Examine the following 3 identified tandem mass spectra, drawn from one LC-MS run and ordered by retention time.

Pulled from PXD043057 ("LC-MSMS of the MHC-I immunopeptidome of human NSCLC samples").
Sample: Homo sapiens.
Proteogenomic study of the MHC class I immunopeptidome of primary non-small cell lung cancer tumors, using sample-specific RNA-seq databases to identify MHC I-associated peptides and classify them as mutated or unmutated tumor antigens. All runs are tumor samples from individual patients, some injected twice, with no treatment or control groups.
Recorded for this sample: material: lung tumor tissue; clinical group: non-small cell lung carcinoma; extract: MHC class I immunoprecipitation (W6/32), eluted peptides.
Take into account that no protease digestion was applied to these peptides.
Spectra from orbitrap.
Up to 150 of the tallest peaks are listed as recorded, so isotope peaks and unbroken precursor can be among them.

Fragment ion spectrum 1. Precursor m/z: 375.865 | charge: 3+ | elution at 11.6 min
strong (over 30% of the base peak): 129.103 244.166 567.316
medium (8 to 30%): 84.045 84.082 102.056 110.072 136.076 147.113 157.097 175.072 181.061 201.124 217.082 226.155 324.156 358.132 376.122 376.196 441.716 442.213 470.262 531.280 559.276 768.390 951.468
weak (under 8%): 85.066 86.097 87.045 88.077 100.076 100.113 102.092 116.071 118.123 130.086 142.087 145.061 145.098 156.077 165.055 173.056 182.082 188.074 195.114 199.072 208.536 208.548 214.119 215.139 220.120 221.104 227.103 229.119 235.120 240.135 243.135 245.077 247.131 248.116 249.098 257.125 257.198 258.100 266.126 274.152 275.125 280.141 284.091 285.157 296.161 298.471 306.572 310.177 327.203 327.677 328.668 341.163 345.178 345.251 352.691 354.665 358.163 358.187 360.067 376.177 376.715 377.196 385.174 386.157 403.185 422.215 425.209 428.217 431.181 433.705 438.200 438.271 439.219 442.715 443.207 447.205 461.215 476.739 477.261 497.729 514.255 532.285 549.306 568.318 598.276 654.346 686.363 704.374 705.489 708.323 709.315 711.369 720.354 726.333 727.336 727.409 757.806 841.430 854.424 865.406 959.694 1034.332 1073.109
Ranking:
1) GVQHHPPEPK - firm
Chemical formula: C50H76N16O14 | Explained intensity: 54% | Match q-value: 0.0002 | Organism: Homo sapiens
Peak labels:
imm E-H2O: 84.045
imm K-NH3: 84.082
imm E: 102.056
imm H: 110.072
a2: 129.103
y1-NH3: 130.086
y1: 147.113
b2: 157.097
int(PP): 195.114
y2-H2O: 226.155
int(PE): 227.103
int(HP): 235.120
y2: 244.166
int(HH-CO): 247.131
int(QH): 266.126
int(HH): 275.125
b5²⁺: 280.141
b3: 285.157
int(PPE): 324.156
b6²⁺: 328.668
y6²⁺: 352.691
int(QHH): 403.185
b4: 422.215
b8²⁺: 441.716
int(HPPE): 461.215
y4: 470.262
y8-NH3²⁺: 476.739
a5: 531.280
a5 M+1: 532.285
y5-H2O: 549.306
b5: 559.276
y5: 567.316
y5 M+1: 568.318
y6-H2O: 686.363
y6: 704.374
y7: 841.430
b8-NH3: 865.406
Probably mixed in: DEDGGSEKKY [z=3] - y1 182.082, b2 245.077, y2 310.177, y3 438.271, y5 654.346, y6 711.369, y7 768.390

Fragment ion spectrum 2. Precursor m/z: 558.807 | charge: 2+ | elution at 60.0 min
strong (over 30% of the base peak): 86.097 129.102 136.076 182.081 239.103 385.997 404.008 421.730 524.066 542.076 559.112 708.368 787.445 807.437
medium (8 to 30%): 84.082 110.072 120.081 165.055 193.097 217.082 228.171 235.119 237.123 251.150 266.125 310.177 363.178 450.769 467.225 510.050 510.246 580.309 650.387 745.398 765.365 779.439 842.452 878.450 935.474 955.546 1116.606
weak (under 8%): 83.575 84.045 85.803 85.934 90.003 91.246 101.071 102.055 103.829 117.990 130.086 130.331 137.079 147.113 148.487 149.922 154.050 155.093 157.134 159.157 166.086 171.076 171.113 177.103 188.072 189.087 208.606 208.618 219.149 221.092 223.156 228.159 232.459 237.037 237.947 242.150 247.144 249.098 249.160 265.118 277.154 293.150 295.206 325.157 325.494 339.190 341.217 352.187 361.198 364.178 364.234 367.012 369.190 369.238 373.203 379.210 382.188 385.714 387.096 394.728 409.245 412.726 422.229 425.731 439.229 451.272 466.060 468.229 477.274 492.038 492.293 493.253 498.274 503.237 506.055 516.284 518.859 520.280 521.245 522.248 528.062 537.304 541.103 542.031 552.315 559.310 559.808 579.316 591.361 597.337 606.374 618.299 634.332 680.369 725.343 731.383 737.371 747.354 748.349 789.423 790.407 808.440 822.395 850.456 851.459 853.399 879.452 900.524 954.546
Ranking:
1) SEIHLQVKY - firm
Chemical formula: C51H81N13O15 | Explained intensity: 34% | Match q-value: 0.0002 | Organism: Homo sapiens
Peak labels:
imm E-H2O: 84.045
imm K-NH3: 84.082
imm L/I: 86.097
imm Q: 101.071
imm E: 102.055
imm H: 110.072
imm Y: 136.076
imm Y M+1: 137.079
y1: 182.081
a2: 189.087
b2: 217.082
y2-NH3: 293.150
y2: 310.177
int(LQV): 341.217
int(IHL): 364.234
int(HLQ): 379.210
y6-NH3²⁺: 385.714
y3: 409.245
a4: 439.229
y7²⁺: 450.769
y7²⁺ M+1: 451.272
b4: 467.225
b4 M+1: 468.229
int(IHLQ): 492.293
y4-NH3: 520.280
y4: 537.304
a5: 552.315
b5: 580.309
y5: 650.387
a6: 680.369
b6: 708.368
a7: 779.439
y6: 787.445
b7-H2O: 789.423
b7-NH3: 790.407
b7: 807.437
b7 M+1: 808.440
y7: 900.524
prec: 1116.606

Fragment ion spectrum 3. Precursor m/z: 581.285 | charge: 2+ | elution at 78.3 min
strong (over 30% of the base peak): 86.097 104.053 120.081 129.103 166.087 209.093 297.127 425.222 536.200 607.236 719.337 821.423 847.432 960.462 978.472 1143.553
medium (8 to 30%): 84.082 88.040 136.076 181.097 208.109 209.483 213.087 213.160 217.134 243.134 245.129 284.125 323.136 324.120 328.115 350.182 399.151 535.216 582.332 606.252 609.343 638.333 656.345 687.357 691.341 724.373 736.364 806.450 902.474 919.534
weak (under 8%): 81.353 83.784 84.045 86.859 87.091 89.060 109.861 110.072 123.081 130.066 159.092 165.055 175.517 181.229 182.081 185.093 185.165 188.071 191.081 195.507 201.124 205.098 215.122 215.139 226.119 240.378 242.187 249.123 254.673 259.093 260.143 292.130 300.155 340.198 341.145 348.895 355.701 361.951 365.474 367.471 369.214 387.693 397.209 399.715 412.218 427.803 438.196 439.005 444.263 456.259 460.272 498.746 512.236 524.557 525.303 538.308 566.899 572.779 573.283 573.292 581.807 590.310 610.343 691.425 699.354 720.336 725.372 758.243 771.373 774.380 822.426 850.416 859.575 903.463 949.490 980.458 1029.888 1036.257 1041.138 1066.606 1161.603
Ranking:
1) QPDPDAIKMF - firm
Chemical formula: C52H80N12O16S | Explained intensity: 61% | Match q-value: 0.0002 | Organism: Homo sapiens
Peak labels:
imm Q-NH3: 84.045
imm K-NH3: 84.082
imm L/I: 86.097
imm D: 88.040
imm M: 104.053
imm F: 120.081
y1: 166.087
int(PD-CO): 185.093
b2-H2O: 208.109
b2-NH3: 209.093
int(PD): 213.087
b2: 226.119
int(IK): 242.187
int(KM): 260.143
int(PDA): 284.125
y2: 297.127
int(DAI): 300.155
b3-H2O: 323.136
b3-NH3: 324.120
int(DPD): 328.115
b3: 341.145
int(PDAI): 397.209
int(DPDA): 399.151
y3: 425.222
b4: 438.196
int(AIKM): 444.263
b9²⁺: 498.746
int(PDAIK): 525.303
b5-H2O: 535.216
b5-NH3: 536.200
y4: 538.308
b6-H2O: 606.252
b6-NH3: 607.236
y5: 609.343
y5 M+1: 610.343
int(PDAIKM): 656.345
b7-H2O: 719.337
b7-H2O M+1: 720.336
y6: 724.373
y6 M+1: 725.372
y7: 821.423
y7 M+1: 822.426
b8-H2O: 847.432
b9-H2O: 978.472